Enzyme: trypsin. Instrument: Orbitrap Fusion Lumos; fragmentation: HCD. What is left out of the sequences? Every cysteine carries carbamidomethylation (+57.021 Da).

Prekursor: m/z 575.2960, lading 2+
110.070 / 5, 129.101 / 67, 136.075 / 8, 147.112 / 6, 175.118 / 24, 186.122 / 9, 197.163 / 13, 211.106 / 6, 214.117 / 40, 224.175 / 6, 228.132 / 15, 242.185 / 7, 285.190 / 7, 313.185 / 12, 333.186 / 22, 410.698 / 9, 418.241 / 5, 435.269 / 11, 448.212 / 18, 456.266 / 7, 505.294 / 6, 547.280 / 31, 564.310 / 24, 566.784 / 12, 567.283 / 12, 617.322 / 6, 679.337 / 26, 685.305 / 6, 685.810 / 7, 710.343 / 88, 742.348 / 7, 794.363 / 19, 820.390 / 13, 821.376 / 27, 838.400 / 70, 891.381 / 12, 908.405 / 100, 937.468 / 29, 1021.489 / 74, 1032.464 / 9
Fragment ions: y1 175.118 | b2-H2O 224.175 | int(LN) 228.132 | b2 242.185 | y3-NH3 418.241 | y3 435.269 | y4-NH3 547.280 | y4 564.310 | p-NH3++ 566.784 | p-NH3++ isotope 567.283 | y5 679.337 | y6 794.363 | y7-NH3 891.381 | y7 908.405 | y8 1021.489
Matches:
#1 KLNDDELFR [0.99]
Mods: none
Formula: C50H80N14O17
Precursor error: -4.5 ppm
Share of listed intensity explained: 43%
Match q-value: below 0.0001
Precursor neutral mass: 1148.577 Da